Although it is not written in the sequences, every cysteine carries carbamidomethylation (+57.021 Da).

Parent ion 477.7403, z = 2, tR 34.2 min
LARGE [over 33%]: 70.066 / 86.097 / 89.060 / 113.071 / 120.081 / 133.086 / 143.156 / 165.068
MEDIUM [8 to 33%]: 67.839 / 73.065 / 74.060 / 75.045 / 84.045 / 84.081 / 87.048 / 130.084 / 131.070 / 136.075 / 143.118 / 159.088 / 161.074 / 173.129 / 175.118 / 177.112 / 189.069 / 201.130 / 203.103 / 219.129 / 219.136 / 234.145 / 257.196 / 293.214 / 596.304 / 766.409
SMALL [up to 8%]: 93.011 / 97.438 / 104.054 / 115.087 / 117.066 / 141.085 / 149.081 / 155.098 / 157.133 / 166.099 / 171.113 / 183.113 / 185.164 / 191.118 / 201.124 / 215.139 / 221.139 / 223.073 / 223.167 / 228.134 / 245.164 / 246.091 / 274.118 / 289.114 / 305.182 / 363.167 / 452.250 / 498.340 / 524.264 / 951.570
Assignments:
234.145  y2
305.182  y3
452.250  y4
596.304  y6
766.409  y8
189.069  b2
246.091  b3
130.084  y1-NH3
161.074  a2
228.134  int(GIG)
363.167  int(GSFA)
84.081  imm(K-NH3)
86.097  imm(L/I)
104.054  imm(M)
120.081  imm(F)
Call: GMGIGSFASK (0.99)
Explained intensity: 28%
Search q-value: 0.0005

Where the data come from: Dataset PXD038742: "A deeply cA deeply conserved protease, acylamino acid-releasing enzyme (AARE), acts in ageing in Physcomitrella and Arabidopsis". Sample conditions: organism: Physcomitrella patens. Proteolysis was carried out with trypsin. Acquisition instrument: Q Exactive.